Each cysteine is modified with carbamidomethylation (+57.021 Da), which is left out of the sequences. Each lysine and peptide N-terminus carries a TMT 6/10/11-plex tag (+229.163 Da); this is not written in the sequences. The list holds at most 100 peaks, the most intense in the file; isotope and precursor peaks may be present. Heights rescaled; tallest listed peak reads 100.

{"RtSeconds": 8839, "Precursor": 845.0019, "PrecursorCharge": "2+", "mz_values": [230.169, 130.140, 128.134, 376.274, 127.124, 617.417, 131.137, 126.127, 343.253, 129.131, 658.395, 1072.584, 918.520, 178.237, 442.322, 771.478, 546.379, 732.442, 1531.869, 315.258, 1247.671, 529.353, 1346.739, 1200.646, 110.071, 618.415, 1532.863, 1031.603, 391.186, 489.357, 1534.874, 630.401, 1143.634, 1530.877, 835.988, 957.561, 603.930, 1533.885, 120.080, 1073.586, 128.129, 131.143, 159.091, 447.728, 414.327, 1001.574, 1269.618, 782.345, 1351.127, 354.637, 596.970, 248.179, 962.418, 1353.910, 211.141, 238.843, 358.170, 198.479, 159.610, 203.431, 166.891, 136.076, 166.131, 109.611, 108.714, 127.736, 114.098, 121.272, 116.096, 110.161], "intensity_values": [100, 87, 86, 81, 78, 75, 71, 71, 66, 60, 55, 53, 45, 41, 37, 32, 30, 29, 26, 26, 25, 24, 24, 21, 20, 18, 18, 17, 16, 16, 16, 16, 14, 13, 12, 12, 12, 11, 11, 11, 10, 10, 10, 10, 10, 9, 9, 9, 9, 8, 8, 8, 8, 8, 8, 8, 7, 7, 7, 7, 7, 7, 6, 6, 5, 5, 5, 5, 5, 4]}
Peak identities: 230.169 is intact tag, 130.140 is tag reporter, 128.134 is tag reporter, 376.274 is y1+, 127.124 is tag reporter, 617.417 is y4+, 131.137 is tag reporter, 126.127 is tag reporter, 343.253 is b1+, 129.131 is tag reporter, 658.395 is b4+, 1072.584 is b7+, 918.520 is y6+, 442.322 is b2+, 771.478 is b5+, 546.379 is y3+, 732.442 is y5+, 315.258 is a1+, 1247.671 is y9+, 529.353 is b3+, 1346.739 is y10+, 1200.646 is b9+, 618.415 is y4+ iso1, 1031.603 is y7+, 489.357 is y2+, 630.401 is a4+, 835.988 is parent-H2O++, 957.561 is b6+, 1073.586 is b7+ iso1, 128.129 is tag reporter, 131.143 is tag reporter, 159.091 is Imm-W, 414.327 is a2+
Putative IDs: {"LVSELWDAGIK": "99%"}
Chemical formula: C73[13C]8H131N15[15N]2O21 | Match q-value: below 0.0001 | Species: Felis catus | Neutral mass: 1687.989 Da | Order not shown by the fragments: none

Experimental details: The sample under study is from Felis catus. The sample: material: kidney cortex. Protease used: trypsin. Acquisition was done on Orbitrap Fusion Lumos.